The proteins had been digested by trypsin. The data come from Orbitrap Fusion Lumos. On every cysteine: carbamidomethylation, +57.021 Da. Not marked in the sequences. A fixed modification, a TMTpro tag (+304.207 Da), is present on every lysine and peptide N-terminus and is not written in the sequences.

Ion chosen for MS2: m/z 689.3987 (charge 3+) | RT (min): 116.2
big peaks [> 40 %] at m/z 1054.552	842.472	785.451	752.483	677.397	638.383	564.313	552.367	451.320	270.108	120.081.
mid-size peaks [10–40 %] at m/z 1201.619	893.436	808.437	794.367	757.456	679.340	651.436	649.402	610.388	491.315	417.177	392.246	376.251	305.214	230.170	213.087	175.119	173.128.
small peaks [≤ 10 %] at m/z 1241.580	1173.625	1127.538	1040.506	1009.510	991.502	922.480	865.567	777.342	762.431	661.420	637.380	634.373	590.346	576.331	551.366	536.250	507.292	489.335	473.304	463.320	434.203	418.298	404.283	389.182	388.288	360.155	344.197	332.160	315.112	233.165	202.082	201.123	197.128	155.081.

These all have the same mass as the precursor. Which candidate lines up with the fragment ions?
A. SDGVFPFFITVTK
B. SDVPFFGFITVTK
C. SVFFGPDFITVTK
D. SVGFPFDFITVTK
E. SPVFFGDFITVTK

C (SVFFGPDFITVTK). b and y ions with a match: 8 for A, 8 for B, 12 for C, 9 for D and 8 for E.

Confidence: almost certain
Peak identities: 451.320 y(1) | 552.367 y(2) | 651.436 y(3) | 752.483 y(4) | 865.567 y(5) | 392.246 b(1) | 491.315 b(2) | 638.383 b(3) | 785.451 b(4) | 842.472 b(5) | 1054.552 b(7) | 1201.619 b(8) | 473.304 b(2)-H2O | 463.320 a(2) | 610.388 a(3) | 757.456 a(4) | 1173.625 a(8) | 155.081 int GP | 173.128 int TV-CO | 201.123 int TV | 213.087 int PD | 270.108 int GPD | 360.155 int PDF | 417.177 int FGPD | 120.081 imm(F) | 305.214 intact tag